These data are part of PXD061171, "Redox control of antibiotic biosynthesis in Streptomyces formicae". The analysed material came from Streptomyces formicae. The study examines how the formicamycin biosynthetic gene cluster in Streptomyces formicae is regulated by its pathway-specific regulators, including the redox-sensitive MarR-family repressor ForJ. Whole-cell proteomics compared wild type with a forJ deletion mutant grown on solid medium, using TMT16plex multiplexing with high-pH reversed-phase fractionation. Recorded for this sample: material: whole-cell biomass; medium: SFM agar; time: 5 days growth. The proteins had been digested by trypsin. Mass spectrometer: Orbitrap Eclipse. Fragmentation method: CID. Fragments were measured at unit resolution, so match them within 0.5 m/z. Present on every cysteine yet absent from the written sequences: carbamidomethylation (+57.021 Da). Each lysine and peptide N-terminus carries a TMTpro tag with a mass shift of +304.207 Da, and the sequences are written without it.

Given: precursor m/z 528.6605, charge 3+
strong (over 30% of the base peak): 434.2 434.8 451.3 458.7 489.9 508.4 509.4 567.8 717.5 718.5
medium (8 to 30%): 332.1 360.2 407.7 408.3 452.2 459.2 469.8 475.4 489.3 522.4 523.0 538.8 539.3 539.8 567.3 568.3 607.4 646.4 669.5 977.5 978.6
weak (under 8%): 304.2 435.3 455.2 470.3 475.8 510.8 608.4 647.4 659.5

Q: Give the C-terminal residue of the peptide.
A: Lysine, written K.

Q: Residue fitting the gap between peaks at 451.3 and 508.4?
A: Delta = 57.1; match: glycine (G) (residue mass 57.0).

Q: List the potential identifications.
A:
#1 ELVAPYVGK: 99%

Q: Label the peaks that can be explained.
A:
  451.3 y1
  508.4 y2
  607.4 y3
  304.2 y3^2+
  434.8 y5^2+
  469.8 y6^2+
  646.4 b3
  717.5 b4
  407.7 b5^2+
  977.5 b6
  489.3 b6^2+
  538.8 b7^2+
  523.0 precursor-H2O^3+
  452.2 y1 isotope
  509.4 y2 isotope
  647.4 b3 isotope
  718.5 b4 isotope

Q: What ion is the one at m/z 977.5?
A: The peak at m/z 977.5 is b6: the first 6 residues (ELVAPY), charge 1+.

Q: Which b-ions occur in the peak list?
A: b3, b4, b5, b6 and b7.

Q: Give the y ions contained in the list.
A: y1, y2, y3, y5 and y6.